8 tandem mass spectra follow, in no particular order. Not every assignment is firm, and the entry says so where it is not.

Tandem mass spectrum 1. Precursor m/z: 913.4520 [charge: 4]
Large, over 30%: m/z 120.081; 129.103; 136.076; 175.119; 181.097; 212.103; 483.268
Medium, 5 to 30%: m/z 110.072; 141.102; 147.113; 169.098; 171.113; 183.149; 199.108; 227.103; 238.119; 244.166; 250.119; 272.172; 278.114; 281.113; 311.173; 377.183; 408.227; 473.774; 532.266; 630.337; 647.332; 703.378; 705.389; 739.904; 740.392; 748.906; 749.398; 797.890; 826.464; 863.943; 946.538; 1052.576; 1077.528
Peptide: VASPAPS[Phospho]IPALTPTIPN[Deamidated]VTGGYQSQAHSPVFPPNR as its M+1 isotope
Est. probability: 0.30
Alternative assignments: VASPAPS[Phospho]IPALTPTIPNVTGGYQ[Deamidated]SQAHSPVFPPNR as its M+1 isotope [0.05]; VASPAPS[Phospho]IPALTPTIPNVTGGYQSQ[Deamidated]AHSPVFPPNR as its M+1 isotope [0.05]; VAS[Phospho]PAPSIPALTPTIPNVTGGYQSQAHSPVFPPNR as its M+2 isotope [0.05]; anything else [0.55]
Peak labels, taking the likeliest candidate: Imm-H (110.072), Imm-F (120.081), Imm-Y (136.076), b2 (171.113), y1 (175.119), internal GGY (278.114), b5-H2O (408.227), y4 (483.268), y5 (630.337), b8-H3PO4 (705.389), y7 (826.464), y20++ (1077.528)

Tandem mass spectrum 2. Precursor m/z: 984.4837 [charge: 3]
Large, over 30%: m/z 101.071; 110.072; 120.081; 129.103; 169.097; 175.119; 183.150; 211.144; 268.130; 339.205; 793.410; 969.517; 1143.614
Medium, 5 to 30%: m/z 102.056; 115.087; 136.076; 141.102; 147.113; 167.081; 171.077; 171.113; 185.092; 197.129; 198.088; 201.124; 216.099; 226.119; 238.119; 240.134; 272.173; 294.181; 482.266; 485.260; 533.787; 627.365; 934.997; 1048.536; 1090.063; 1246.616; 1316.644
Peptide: KLGHSEFGLPIQSAAPST[Phospho]PGTPVDSTFK as its M+2 isotope
Est. probability: 0.40
Alternative assignments: KLGHSEFGLPIQSAAPS[Phospho]TPGTPVDSTFK as its M+2 isotope [0.35]; KLGHSEFGLPIQS[Phospho]AAPSTPGTPVDSTFK as its M+2 isotope [0.10]; anything else [0.15]
These differ only in where the modification sits.
Protein match: Acetyl-CoA carboxylase (NCU08535, Q7SBL5)
Taxon: Neurospora crassa
Peak labels, taking the likeliest candidate: Imm-Q (101.071), Imm-E (102.056), Imm-H (110.072), Imm-F (120.081), y1-H2O (129.103), b3-H2O++ (141.102), y1 (147.113), internal AAP (240.134), y2 (294.181), internal PIQ (339.205), y4 (482.266), b9++ (485.260), b10++ (533.787), y7 (793.410), b9 (969.517), y10 (1048.536)

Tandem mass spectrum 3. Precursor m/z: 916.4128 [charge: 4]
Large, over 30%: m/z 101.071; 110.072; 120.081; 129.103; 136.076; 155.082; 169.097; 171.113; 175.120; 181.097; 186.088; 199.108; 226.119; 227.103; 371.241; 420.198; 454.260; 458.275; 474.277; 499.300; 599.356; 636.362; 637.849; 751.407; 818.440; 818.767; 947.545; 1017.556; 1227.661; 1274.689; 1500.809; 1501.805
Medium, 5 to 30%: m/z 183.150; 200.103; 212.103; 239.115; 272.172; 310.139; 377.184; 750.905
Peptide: AAS[Phospho]AHPQDSGQGQQQGPGSTGTAGMPTEPTLHGAPVR as its M+1 isotope
Est. probability: 0.35
Alternative assignments: anything else [0.65]
Peak labels: Imm-Q (101.071), Imm-H (110.072), y1 (175.120), b3-H3PO4 (212.103), internal GAP (226.119), y3 (371.241), b5-H3PO4 (420.198), y9++ (474.277), y5 (499.300), y6 (636.362), y12++ (637.849), y9 (947.545), y12 (1274.689)

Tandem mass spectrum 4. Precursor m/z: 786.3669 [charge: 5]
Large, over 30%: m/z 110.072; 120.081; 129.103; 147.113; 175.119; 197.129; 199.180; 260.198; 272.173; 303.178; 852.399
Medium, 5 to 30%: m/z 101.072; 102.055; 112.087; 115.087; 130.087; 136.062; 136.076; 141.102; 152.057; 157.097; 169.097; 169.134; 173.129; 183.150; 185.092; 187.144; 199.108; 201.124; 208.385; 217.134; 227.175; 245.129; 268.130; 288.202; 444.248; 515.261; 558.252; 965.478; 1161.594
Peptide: SPT[Phospho]IDAMSAHGDANNTEILGSHAHEKPVISSTDSDLK as its M+2 isotope
Est. probability: 0.15
Alternative assignments: SPTIDAMS[Phospho]AHGDANNTEILGSHAHEKPVISSTDSDLK as its M+2 isotope [0.15]; S[Phospho]PTIDAMSAHGDANNTEILGSHAHEKPVISSTDSDLK as its M+2 isotope [0.10]; SPTIDAMSAHGDANNTEILGS[Phospho]HAHEKPVISSTDSDLK as its M+2 isotope [0.10]; anything else [0.50]
These differ only in where the modification sits.
Peak labels, taking the likeliest candidate: Imm-E (102.055), Imm-H (110.072), y1-H2O (129.103), y1-NH3 (130.087), y1 (147.113), a2 (157.097), b2 (185.092), y2 (260.198), b3-H3PO4 (268.130), y4-H2O (444.248), y8 (852.399), y9 (965.478), y11 (1161.594)

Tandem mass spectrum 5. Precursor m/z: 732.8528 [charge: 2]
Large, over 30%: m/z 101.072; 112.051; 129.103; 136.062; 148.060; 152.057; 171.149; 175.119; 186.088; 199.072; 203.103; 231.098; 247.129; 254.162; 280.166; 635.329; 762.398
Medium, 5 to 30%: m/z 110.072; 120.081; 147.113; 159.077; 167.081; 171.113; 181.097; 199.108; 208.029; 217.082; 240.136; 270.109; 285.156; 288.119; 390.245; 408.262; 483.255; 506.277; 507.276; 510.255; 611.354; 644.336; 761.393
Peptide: TES[Phospho]PIKPTVGQVE
Est. probability: 0.55
Alternative assignments: anything else [0.45]
Peak labels: Imm-Q (101.072), y1 (148.060), a2 (203.103), b2 (231.098), y2 (247.129), b5-H3PO4 (510.255)

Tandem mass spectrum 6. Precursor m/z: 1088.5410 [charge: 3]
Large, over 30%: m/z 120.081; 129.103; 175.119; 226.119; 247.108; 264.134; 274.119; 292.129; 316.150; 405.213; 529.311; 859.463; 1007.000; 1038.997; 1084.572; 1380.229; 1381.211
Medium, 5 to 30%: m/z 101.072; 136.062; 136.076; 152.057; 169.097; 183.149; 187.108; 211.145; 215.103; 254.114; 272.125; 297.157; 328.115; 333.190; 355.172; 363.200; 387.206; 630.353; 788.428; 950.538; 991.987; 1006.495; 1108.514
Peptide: QYIPPNLPRPSVSSFAS[Phospho]QQPQASATPGTVR as its M+2 isotope
Est. probability: 0.30
Alternative assignments: QYIPPNLPRPS[Phospho]VSSFASQQPQASATPGTVR as its M+2 isotope [0.25]; QYIPPNLPRPSVS[Phospho]SFASQQPQASATPGTVR as its M+2 isotope [0.20]; QYIPPNLPRPSVSS[Phospho]FASQQPQASATPGTVR as its M+2 isotope [0.15]
These differ only in where the modification sits.
Protein match: Uncharacterized protein (NCU04732, Q7S6H3)
Taxon: Neurospora crassa
Peak labels, taking the likeliest candidate: a1 (101.072), Imm-F (120.081), Imm-Y (136.076), internal SV-H2O (169.097), y1 (175.119), internal IP-CO (183.149), internal SV (187.108), internal IP (211.145), internal QP (226.119), a2 (264.134), b2-H2O (274.119), b2 (292.129), internal PQA (297.157), b3-H2O (387.206), b3 (405.213), y5 (529.311), y6 (630.353), y8 (788.428), y9 (859.463), y11 (1084.572)

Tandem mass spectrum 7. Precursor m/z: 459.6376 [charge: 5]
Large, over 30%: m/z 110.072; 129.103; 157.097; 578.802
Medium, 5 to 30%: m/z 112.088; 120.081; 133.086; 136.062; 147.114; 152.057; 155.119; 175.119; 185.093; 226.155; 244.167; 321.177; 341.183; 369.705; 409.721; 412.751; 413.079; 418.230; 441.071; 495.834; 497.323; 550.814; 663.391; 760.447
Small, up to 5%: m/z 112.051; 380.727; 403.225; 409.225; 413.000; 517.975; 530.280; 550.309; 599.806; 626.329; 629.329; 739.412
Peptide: no confident match

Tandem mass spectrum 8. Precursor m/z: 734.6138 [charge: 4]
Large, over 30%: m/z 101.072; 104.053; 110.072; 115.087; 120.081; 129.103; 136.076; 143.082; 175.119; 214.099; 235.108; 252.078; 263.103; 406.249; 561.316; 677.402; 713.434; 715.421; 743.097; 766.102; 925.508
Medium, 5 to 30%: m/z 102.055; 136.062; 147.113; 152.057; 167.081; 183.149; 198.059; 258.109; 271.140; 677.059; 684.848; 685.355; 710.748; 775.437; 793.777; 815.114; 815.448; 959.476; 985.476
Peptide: DFMM[Oxidation]S[Phospho]PTGSVISRPPLPVDANRPVVR as its M+1 isotope
Est. probability: 0.50
Alternative assignments: DFM[Oxidation]MS[Phospho]PTGSVISRPPLPVDANRPVVR as its M+1 isotope [0.20]; DFMM[Oxidation]SPTGS[Phospho]VISRPPLPVDANRPVVR as its M+1 isotope [0.05]; DFMM[Oxidation]SPTGSVIS[Phospho]RPPLPVDANRPVVR as its M+1 isotope [0.05]; anything else [0.20]
These differ only in where the modification sits.
Peak labels, taking the likeliest candidate: Imm-M (104.053), Imm-F (120.081), y1 (175.119), a2 (235.108), b2 (263.103), y7++ (406.249), y19+++ (677.059), y20+++ (710.748), y13++ (715.421), y21+++ (743.097)

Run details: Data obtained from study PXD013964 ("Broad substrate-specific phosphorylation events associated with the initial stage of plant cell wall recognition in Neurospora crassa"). The sample was sourced from Neurospora crassa. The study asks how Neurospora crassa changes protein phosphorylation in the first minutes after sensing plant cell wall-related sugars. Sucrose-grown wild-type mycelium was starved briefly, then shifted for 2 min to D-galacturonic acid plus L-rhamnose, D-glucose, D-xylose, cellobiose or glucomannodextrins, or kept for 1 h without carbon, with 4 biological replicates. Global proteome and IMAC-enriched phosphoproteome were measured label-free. Proteolysis was carried out with trypsin. What were the spectra measured on? Q Exactive.